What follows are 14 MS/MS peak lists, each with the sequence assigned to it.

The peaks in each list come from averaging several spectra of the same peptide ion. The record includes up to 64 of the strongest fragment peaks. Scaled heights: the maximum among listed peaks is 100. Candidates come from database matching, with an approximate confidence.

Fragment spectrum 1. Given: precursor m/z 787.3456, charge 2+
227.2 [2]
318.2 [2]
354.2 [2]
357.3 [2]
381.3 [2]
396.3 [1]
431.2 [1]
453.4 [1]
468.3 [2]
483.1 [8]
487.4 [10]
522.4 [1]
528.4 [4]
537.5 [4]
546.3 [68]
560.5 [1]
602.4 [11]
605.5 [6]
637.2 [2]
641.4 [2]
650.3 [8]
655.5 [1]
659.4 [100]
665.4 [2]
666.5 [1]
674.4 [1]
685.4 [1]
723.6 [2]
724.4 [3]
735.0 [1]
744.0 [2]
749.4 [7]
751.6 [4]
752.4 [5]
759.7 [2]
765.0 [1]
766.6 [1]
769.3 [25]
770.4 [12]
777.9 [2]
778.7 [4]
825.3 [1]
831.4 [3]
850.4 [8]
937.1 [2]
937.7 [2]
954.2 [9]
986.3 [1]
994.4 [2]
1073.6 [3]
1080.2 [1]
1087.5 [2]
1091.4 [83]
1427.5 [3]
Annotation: 487.4 y4, 602.4 y5, 749.4 y6, 850.4 y7, 1091.4 y10, 546.3 y10^2, 659.4 y12^2, 483.1 b4, 724.4 b7, 1087.5 b10, 1427.5 b13, 1073.6 y10-H2O, 537.5 y10-H2O^2, 650.3 y12-H2O^2
Best candidate: C[+39.9949]IPEPGSTFDPNEK
Match confidence: 99%
Could also be: -
Intensity explained: 73% | Backbone bonds with an ion: 7 of 13 | Protein match: Mitochondrial import inner membrane translocase subunit tim13 (tim13, Q10481) | Protein's organism: Schizosaccharomyces pombe

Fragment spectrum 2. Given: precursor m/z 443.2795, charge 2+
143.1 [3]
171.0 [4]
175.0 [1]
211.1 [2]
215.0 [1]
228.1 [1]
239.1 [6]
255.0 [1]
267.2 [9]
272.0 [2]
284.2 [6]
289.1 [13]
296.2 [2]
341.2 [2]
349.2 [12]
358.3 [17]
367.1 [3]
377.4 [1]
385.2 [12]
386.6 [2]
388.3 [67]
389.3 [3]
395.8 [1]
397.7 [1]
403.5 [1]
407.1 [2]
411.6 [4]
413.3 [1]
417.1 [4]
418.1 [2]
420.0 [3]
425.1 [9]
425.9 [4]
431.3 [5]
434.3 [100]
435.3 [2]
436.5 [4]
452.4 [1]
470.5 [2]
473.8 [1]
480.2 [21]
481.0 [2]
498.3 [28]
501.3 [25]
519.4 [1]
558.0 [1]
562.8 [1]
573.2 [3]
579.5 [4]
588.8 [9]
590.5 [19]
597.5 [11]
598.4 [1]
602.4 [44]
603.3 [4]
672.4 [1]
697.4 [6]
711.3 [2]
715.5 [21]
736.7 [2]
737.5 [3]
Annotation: 289.1 y2, 388.3 y3, 501.3 y4, 602.4 y5, 715.5 y6, 358.3 y6^2, 171.0 b2, 284.2 b3, 385.2 b4, 498.3 b5, 597.5 b6, 711.3 b7, 697.4 y6-H2O, 349.2 y6-H2O^2, 267.2 b3-NH3, 579.5 b6-H2O, 143.1 a2, 434.3 p-H2O^2, 389.3 y3 M+1, 598.4 b6 M+1, 603.3 y5 M+1
Best candidate: GLLTLVNR
Match confidence: 99%
Could also be: -
Intensity explained: 74% | Backbone bonds with an ion: 6 of 7 | Protein match: Uncharacterized NOC2 family protein C1142.04 (SPAC1142.04, Q9P7G0) | Protein's organism: Schizosaccharomyces pombe

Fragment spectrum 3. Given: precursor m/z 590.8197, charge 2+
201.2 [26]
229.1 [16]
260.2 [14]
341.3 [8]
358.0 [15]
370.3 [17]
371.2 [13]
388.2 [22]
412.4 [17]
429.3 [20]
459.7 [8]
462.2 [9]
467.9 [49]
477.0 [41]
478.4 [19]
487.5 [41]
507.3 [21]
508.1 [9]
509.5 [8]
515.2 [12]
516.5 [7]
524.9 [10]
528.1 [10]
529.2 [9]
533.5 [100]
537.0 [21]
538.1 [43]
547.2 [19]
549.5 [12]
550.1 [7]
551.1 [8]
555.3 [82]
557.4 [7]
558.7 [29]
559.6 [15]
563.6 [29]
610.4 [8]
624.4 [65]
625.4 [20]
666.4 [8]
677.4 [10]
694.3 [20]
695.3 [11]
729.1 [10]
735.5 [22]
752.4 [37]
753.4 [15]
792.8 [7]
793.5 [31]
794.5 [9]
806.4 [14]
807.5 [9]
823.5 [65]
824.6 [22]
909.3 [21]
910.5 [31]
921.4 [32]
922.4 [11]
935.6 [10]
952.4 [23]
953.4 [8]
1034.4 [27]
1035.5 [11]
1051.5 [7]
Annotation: 260.2 y2, 388.2 y3, 487.5 y4, 624.4 y5, 752.4 y6, 823.5 y7, 412.4 y7^2, 952.4 y8, 477.0 y8^2, 533.5 y9^2, 229.1 b2, 358.0 b3, 429.3 b4, 557.4 b5, 694.3 b6, 793.5 b7, 921.4 b8, 1034.4 b9, 370.3 y3-H2O, 806.4 y7-NH3, 201.2 a2, 666.4 a6, 625.4 y5 M+1, 695.3 b6 M+1, 753.4 y6 M+1, 794.5 b7 M+1, 807.5 y7-NH3 M+1, 824.6 y7 M+1, 922.4 b8 M+1, 953.4 y8 M+1, 1035.5 b9 M+1
Best candidate: DLEAQHVQIK
Match confidence: 99%
Could also be: -
Intensity explained: 57% | Backbone bonds with an ion: 9 of 9 | Protein match: Septin homolog spn4 (spn4, P48009) | Protein's organism: Schizosaccharomyces pombe

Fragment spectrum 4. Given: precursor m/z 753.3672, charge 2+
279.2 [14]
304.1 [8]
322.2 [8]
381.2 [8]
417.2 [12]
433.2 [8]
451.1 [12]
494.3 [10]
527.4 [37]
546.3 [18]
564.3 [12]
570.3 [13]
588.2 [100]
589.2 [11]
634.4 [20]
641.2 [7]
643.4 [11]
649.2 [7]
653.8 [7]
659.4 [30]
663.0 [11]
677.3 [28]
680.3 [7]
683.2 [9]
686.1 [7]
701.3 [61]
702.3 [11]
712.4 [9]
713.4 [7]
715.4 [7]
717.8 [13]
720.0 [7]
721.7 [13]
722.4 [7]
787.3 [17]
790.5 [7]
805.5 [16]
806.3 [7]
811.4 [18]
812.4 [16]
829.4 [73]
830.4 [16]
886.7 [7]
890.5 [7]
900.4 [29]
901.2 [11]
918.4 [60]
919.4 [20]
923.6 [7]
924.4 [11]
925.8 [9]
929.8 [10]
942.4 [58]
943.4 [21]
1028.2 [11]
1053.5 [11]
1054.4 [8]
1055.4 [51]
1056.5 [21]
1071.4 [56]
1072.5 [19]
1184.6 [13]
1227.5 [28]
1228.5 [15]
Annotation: 279.2 y2, 451.1 y4, 588.2 y5, 701.3 y6, 829.4 y7, 942.4 y8, 1071.4 y9, 1184.6 y10, 643.4 y11^2, 322.2 b3, 564.3 b5, 677.3 b6, 805.5 b7, 918.4 b8, 1055.4 b9, 1227.5 b11, 663.0 b12^2, 433.2 y4-H2O, 683.2 y6-H2O, 811.4 y7-H2O, 924.4 y8-H2O, 1053.5 y9-H2O, 527.4 y9-H2O^2, 304.1 b3-H2O, 417.2 b4-H2O, 546.3 b5-H2O, 659.4 b6-H2O, 787.3 b7-H2O, 900.4 b8-H2O, 649.2 a6, 890.5 a8, 589.2 y5 M+1, 702.3 y6 M+1, 830.4 y7 M+1, 919.4 b8 M+1, 943.4 y8 M+1, 1054.4 y9-H2O M+1, 1056.5 b9 M+1, 1072.5 y9 M+1, 1228.5 b11 M+1
Best candidate: GYTIEIQIHDGPY
Match confidence: 99%
Could also be: -
Intensity explained: 81% | Backbone bonds with an ion: 10 of 12 | Protein match: Probable pyruvate decarboxylase Pdc101 (pdc101, Q92345) | Protein's organism: Schizosaccharomyces pombe

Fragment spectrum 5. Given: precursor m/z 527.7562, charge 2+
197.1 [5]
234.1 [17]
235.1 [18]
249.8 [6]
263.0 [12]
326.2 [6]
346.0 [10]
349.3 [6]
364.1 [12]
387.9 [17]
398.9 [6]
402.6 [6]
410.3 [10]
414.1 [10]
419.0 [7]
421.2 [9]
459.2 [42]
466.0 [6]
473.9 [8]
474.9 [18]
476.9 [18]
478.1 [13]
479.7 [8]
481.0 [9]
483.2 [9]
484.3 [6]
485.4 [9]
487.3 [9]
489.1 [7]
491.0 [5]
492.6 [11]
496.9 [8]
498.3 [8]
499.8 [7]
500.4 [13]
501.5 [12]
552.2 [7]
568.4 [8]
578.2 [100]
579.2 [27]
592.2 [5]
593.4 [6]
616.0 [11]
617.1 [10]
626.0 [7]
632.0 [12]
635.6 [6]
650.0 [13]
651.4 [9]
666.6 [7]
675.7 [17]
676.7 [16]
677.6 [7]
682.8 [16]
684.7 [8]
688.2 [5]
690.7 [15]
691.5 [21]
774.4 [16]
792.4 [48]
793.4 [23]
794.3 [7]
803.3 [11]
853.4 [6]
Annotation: 234.1 y2, 578.2 y6, 792.4 y8, 263.0 b2, 364.1 b3, 489.1 y5-H2O, 774.4 y8-H2O, 459.2 b4-H2O, 688.2 b7-H2O, 803.3 b8-H2O, 235.1 a2, 346.0 b3-H2O or y7^2, 579.2 y6 M+1, 793.4 y8 M+1
Best candidate: DFTIASADSK
Match confidence: 99%
Could also be: -
Intensity explained: 42% | Backbone bonds with an ion: 4 of 9 | Protein match: t-SNARE affecting a late Golgi compartment protein 1 (tlg1, Q9HGN3) | Protein's organism: Schizosaccharomyces pombe

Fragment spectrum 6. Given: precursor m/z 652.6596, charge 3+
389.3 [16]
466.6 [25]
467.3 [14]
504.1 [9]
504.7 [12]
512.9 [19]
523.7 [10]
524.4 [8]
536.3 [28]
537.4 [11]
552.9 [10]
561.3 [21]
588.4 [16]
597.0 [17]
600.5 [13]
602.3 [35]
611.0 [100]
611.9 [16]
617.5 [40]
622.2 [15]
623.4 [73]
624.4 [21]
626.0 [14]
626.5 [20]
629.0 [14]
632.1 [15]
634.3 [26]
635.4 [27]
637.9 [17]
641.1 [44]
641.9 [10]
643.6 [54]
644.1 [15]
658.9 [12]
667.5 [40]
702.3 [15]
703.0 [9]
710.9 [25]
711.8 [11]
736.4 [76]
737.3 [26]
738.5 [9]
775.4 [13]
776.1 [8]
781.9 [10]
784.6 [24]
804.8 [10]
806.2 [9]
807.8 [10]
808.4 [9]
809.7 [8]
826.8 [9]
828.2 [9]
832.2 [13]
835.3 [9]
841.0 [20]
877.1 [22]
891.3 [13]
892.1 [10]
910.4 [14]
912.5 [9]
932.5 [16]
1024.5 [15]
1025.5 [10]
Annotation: 389.3 y3, 536.3 y4, 623.4 y5, 736.4 y6, 932.5 y8, 588.4 y10^2, 910.4 b8, 1024.5 b9, 512.9 b9^2, 561.3 b10^2, 611.0 b11^2, 667.5 b12^2, 710.9 b13^2, 784.6 b14^2, 841.0 b15^2, 537.4 y4 M+1, 624.4 y5 M+1, 737.3 y6 M+1, 1025.5 b9 M+1
Best candidate: GC[+57.0215]HPESIENPVLSFITR
Match confidence: 99%
Could also be: -
Intensity explained: 45% | Backbone bonds with an ion: 9 of 16 | Protein match: Actin-binding protein wsp1 (wsp1, O36027) | Protein's organism: Schizosaccharomyces pombe

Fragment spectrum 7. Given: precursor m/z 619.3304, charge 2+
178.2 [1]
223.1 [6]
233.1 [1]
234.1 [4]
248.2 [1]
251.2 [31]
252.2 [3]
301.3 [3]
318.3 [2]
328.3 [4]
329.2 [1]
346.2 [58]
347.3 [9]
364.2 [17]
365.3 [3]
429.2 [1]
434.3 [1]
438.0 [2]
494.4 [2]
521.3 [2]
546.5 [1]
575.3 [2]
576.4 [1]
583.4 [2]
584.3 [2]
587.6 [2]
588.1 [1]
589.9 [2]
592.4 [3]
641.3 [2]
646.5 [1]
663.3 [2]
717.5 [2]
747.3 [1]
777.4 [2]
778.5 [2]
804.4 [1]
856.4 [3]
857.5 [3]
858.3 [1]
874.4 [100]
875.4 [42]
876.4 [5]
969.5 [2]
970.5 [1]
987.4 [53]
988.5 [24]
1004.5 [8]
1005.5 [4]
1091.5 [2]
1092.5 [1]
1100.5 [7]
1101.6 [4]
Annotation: 234.1 y2, 521.3 y5, 592.4 y6, 663.3 y7, 874.4 y9, 987.4 y10, 1100.5 y11, 251.2 b2, 364.2 b3, 575.3 b5, 804.4 b8, 1004.5 b10, 1091.5 b11, 856.4 y9-H2O, 346.2 b3-H2O, 223.1 a2, 365.3 b3 M+1, 988.5 y10 M+1, 1005.5 b10 M+1, 1092.5 b11 M+1, 1101.6 y11 M+1
Best candidate: HLIPNAASAESK
Match confidence: 99%
Could also be: -
Intensity explained: 75% | Backbone bonds with an ion: 9 of 11 | Protein match: Checkpoint signal transducer rad24 (rad24, P42656) | Protein's organism: Schizosaccharomyces pombe

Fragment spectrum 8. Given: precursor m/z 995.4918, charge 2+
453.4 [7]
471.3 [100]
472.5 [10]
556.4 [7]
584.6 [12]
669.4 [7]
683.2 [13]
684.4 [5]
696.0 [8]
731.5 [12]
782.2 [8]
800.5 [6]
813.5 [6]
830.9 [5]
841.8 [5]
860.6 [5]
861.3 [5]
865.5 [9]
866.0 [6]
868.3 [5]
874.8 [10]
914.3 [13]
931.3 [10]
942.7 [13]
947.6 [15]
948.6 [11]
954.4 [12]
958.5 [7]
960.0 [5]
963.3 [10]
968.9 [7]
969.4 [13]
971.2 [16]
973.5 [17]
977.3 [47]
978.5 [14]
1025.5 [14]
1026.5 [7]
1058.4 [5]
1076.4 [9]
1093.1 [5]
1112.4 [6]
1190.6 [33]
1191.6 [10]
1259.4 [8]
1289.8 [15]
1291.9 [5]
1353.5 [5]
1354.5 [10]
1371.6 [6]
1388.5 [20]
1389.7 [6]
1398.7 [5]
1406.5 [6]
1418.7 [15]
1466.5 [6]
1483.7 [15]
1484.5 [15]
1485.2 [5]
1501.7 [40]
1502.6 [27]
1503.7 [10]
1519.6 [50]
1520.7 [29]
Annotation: 471.3 y4, 584.6 y5, 731.5 y6, 860.6 y7, 947.6 y8, 1076.4 y9, 1190.6 y10, 1289.8 y11, 1418.7 y12, 830.9 y14^2, 874.8 y15^2, 931.3 y16^2, 800.5 b7, 914.3 b8, 1259.4 b11, 1406.5 b12, 1519.6 b13, 453.4 y4-H2O, 683.2 b6-H2O, 782.2 b7-H2O, 1025.5 b9-H2O, 1112.4 b10-H2O, 1388.5 b12-H2O, 1501.7 b13-H2O, 948.6 y8 M+1, 1191.6 y10 M+1, 1502.6 b13-H2O M+1, 1520.7 b13 M+1
Best candidate: ELSNQEVNESEFLPLNK
Match confidence: 99%
Could also be: -
Intensity explained: 60% | Backbone bonds with an ion: 12 of 16 | Protein match: Probable threonine--tRNA ligase, mitochondrial (SPAC24C9.09, O13969) | Protein's organism: Schizosaccharomyces pombe

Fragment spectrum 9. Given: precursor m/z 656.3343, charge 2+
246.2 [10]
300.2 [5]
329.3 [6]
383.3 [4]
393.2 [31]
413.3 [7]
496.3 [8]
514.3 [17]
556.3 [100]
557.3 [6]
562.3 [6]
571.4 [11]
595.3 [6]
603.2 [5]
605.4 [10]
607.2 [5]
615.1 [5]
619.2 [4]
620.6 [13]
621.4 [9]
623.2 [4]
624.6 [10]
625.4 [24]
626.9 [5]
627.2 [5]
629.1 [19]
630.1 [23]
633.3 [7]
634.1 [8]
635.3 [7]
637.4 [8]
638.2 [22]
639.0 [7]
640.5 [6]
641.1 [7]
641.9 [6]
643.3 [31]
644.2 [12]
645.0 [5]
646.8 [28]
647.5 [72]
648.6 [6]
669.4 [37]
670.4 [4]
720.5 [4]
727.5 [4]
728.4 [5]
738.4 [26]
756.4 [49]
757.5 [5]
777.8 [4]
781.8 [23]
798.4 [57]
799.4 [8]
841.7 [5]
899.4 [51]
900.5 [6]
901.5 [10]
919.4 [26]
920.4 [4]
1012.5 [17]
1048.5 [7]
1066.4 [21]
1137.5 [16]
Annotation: 246.2 y2, 393.2 y3, 556.3 y4, 669.4 y5, 798.4 y6, 899.4 y7, 1012.5 y8, 571.4 y9^2, 300.2 b3, 413.3 b4, 514.3 b5, 643.3 b6, 756.4 b7, 919.4 b8, 1066.4 b9, 1137.5 b10, 496.3 b5-H2O, 625.4 b6-H2O, 738.4 b7-H2O, 901.5 b8-H2O, 1048.5 b9-H2O, 728.4 a7, 647.5 p-H2O^2, 557.3 y4 M+1, 644.2 b6 M+1, 670.4 y5 M+1, 757.5 b7 M+1, 799.4 y6 M+1, 900.5 y7 M+1, 920.4 b8 M+1
Best candidate: GLELTEIYM[+15.9949]AR
Match confidence: 99%
Could also be: -
Intensity explained: 70% | Backbone bonds with an ion: 9 of 10 | Protein match: Probable coatomer subunit epsilon (sec28, O74767) | Protein's organism: Schizosaccharomyces pombe

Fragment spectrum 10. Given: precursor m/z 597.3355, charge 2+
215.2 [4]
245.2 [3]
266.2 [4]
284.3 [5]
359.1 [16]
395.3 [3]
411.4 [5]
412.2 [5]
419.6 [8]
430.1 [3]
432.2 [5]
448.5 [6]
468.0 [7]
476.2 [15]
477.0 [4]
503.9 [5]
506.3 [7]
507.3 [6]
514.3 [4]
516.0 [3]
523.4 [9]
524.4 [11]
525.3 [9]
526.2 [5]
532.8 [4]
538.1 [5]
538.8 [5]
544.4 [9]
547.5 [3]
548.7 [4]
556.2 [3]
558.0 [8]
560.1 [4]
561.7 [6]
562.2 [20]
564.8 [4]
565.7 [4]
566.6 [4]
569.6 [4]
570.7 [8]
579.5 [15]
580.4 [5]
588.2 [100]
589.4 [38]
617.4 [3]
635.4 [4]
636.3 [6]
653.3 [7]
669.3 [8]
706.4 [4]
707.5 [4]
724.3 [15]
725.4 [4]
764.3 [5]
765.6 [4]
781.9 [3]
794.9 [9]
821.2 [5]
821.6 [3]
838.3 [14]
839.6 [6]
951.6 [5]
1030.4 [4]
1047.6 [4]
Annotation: 412.2 y3, 525.3 y4, 653.3 y5, 724.3 y6, 838.3 y7, 476.2 y8^2, 532.8 y9^2, 669.3 b6, 266.2 y2-H2O, 636.3 y5-NH3, 764.3 b7-H2O, 1030.4 b9-NH3, 588.2 p-H2O^2, 725.4 y6 M+1
Best candidate: ELLNAQLQHK
Match confidence: 99%
Could also be: -
Intensity explained: 38% | Backbone bonds with an ion: 7 of 9 | Protein match: Lon protease homolog, mitochondrial (pim1, Q09769) | Protein's organism: Schizosaccharomyces pombe

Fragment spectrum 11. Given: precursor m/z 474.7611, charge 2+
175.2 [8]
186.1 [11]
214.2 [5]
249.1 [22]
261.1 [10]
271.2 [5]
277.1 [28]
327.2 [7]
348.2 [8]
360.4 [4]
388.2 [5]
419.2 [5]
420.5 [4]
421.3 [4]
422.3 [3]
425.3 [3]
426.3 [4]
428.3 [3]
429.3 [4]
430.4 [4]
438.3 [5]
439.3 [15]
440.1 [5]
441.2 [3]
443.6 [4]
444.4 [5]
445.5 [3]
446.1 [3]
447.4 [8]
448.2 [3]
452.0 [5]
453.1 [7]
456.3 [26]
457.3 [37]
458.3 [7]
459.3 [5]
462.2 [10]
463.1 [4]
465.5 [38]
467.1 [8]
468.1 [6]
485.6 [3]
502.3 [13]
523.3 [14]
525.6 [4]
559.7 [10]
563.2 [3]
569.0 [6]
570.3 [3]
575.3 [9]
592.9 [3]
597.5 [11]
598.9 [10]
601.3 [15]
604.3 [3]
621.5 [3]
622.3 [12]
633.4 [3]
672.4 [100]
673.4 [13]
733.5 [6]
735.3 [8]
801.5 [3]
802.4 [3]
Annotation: 388.2 y3, 502.3 y4, 601.3 y5, 672.4 y6, 801.5 y7, 277.1 b2, 348.2 b3, 429.3 b4-H2O, 249.1 a2, 419.2 a4, 465.5 p-H2O^2, 673.4 y6 M+1
Best candidate: FEAVNQLK
Match confidence: 99%
Could also be: -
Intensity explained: 41% | Backbone bonds with an ion: 5 of 7 | Protein match: Suppressor of glycerol defect protein 1 (sgd1, O13971) | Protein's organism: Schizosaccharomyces pombe

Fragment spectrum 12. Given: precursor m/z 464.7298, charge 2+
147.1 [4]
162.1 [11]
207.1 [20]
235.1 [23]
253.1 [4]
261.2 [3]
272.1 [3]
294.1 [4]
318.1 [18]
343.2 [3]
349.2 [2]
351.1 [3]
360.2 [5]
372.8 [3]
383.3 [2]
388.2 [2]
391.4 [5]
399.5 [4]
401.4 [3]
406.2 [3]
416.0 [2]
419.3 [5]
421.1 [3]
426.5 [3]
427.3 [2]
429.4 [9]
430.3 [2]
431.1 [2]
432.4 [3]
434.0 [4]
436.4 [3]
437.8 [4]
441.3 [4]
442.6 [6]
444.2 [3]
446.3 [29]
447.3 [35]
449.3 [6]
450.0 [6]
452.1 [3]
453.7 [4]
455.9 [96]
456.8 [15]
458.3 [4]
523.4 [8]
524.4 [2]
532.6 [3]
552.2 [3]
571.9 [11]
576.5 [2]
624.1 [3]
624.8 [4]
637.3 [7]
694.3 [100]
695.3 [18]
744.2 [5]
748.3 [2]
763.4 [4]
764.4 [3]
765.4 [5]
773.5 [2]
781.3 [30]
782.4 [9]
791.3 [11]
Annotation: 147.1 y1, 360.2 y3, 523.4 y4, 637.3 y5, 694.3 y6, 781.3 y7, 235.1 b2, 406.2 b4, 343.2 y3-NH3, 763.4 y7-H2O, 388.2 b4-H2O, 552.2 b5-NH3, 207.1 a2, 455.9 p-H2O^2, 524.4 y4 M+1, 695.3 y6 M+1
Best candidate: FSGNYNVK
Match confidence: 99%
Could also be: -
Intensity explained: 54% | Backbone bonds with an ion: 6 of 7 | Protein match: Signal recognition particle receptor subunit beta (srp102, O13950) | Protein's organism: Schizosaccharomyces pombe

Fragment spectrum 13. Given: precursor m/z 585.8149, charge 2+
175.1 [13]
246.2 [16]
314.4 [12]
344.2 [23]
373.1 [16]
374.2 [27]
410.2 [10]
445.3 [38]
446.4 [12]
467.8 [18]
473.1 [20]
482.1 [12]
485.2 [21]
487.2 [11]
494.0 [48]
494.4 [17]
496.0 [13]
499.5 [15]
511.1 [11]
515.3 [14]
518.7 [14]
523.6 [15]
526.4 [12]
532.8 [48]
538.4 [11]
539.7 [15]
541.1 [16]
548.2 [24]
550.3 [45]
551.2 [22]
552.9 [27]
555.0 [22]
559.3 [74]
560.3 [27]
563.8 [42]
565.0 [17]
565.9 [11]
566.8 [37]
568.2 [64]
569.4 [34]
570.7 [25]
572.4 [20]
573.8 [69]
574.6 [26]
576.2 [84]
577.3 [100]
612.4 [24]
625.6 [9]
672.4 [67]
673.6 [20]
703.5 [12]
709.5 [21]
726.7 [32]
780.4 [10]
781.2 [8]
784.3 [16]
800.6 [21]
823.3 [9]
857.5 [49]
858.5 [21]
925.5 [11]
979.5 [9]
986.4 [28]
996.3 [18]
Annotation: 175.1 y1, 246.2 y2, 374.2 y3, 445.3 y4, 559.3 y5, 672.4 y6, 800.6 y7, 857.5 y8, 986.4 y9, 494.0 y9^2, 550.3 y10^2, 612.4 b6, 925.5 b9, 780.4 b8-NH3, 979.5 b10-NH3, 577.3 p-H2O^2, 446.4 y4 M+1, 560.3 y5 M+1, 673.6 y6 M+1, 858.5 y8 M+1
Best candidate: ALEGQLNAQAR
Match confidence: 99%
Could also be: -
Intensity explained: 40% | Backbone bonds with an ion: 10 of 10 | Protein match: GID complex substrate-recognition subunit 10 (gid10, Q9UT04) | Protein's organism: Schizosaccharomyces pombe

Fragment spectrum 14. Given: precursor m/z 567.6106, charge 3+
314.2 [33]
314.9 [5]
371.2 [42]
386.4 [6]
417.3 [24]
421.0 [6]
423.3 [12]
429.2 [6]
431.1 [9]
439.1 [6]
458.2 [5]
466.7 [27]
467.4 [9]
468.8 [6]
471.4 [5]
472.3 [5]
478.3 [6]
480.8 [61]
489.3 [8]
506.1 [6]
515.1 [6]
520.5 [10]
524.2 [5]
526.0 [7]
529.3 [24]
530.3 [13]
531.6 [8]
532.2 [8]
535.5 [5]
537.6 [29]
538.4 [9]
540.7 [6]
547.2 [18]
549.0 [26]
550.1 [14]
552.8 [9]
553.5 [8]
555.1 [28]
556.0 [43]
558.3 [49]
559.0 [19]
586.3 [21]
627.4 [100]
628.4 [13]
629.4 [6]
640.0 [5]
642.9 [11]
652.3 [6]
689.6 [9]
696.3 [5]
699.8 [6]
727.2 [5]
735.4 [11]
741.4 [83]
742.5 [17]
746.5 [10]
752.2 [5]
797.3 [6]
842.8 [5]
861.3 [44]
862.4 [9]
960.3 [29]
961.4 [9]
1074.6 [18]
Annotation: 417.3 y4, 627.4 y6, 314.2 y6^2, 741.4 y7, 371.2 y7^2, 421.0 y8^2, 478.3 y9^2, 558.3 y10^2, 640.0 y11^2, 689.6 y12^2, 423.3 b4, 746.5 b6, 861.3 b7, 431.1 b7^2, 960.3 b8, 480.8 b8^2, 1074.6 b9, 537.6 b9^2, 642.9 b11^2, 699.8 b12^2, 735.4 b13^2, 586.3 b5 or b10^2, 628.4 y6 M+1, 742.5 y7 M+1, 862.4 b7 M+1, 961.4 b8 M+1
Best candidate: HSVVYC[+57.0215]DVNPINAGR
Match confidence: 99%
Could also be: -
Intensity explained: 63% | Backbone bonds with an ion: 10 of 14 | Protein match: Large ribosomal subunit protein uL30m (mrpl33, O59856) | Protein's organism: Schizosaccharomyces pombe

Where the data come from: Derived from Schizosaccharomyces pombe. Fragment ions were generated by CID. Fragments were measured at unit resolution, so match them within 0.5 m/z.